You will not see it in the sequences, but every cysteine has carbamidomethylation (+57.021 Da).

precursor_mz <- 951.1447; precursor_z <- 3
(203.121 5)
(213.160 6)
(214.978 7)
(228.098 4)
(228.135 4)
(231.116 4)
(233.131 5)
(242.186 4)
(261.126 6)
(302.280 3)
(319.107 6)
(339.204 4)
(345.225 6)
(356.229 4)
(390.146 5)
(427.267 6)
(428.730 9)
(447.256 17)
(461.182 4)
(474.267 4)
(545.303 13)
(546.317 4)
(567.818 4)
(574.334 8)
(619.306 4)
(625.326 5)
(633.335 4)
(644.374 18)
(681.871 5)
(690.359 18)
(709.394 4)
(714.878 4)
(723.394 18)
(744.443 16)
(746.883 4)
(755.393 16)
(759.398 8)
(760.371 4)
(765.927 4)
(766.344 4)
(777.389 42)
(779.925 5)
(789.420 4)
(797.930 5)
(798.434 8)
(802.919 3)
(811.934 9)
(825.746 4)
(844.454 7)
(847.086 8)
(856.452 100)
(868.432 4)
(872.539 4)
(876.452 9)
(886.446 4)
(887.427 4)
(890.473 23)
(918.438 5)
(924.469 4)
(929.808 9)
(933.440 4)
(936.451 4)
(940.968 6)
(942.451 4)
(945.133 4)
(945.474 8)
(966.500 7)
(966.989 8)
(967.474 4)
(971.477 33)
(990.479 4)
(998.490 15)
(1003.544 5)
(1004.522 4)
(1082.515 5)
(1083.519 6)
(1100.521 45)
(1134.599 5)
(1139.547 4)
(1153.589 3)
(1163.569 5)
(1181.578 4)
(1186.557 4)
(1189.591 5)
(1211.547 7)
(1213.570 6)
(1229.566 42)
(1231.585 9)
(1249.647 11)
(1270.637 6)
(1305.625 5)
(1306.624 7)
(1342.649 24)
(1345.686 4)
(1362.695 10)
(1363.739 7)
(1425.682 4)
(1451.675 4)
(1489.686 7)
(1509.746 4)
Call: KLNAFGLKFDDLM(ox)IEEDPDVAEAVR (prob. 99%)
PTMs: oxidation on M13 | Elemental formula: C126H199N31O42S | Calculated mass: 2850.4110 Da | From protein: Ubiquinol cytochrome c reductase subunit QCR7 (QCR, D8LK78) | Location: 27-51 | Species: Ectocarpus siliculosus | Neutral mass: 2850.412 Da | Residues whose order the peaks leave open: K1-L2, G6-L7, F9-D10, A23-R25
Peaks accounted for: y3 (345.23), y4 (474.27), y5 (545.30), y6 (644.37), y7 (759.40), y8 (856.45), y8^2 (428.73), y9 (971.48), y10 (1100.52), y11 (1229.57), y12 (1342.65), y13 (1489.69), y20^2 (1139.55), y23^2 (1305.63), b2 (242.19), b3 (356.23), b4 (427.27), b5 (574.33), b7 (744.44), b8 (872.54), b10^2 (567.82), b11 (1249.65), b11^2 (625.33), b12^2 (681.87), b13^2 (755.39), b14^2 (811.93), b15^2 (876.45), b16^2 (940.97), b17^2 (998.49), b21^2 (1189.59), y10-18 (1082.52), y11-18 (1211.55), y13-64 (1425.68), b3-17 (339.20), b13-17^2 (746.88), b14-18^2 (802.92), prec-64^3 (929.81), prec-18^3 (945.13), prec-17^3 (945.47), internal LN (228.14), internal LM(ox)-28 (233.13), internal LM(ox) (261.13), y10-18 13C (1083.52)

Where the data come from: Species: Ectocarpus siliculosus. The study surveys histone post-translational modifications in the brown alga Ectocarpus by mass spectrometry of gel-purified histones. It combines this census with ChIP-seq and RNA-seq of sporophyte and gametophyte generations to relate histone marks to generation-biased gene expression. The deposited runs are identification runs. Experimental condition: strain: Ec32; material: histones from isolated nuclei; extract: acid-extracted histones, SDS-PAGE gel band, protease digest. Digestion: trypsin. The peptide ions were fragmented by HCD; the mass spectrometer was Q Exactive HF-X.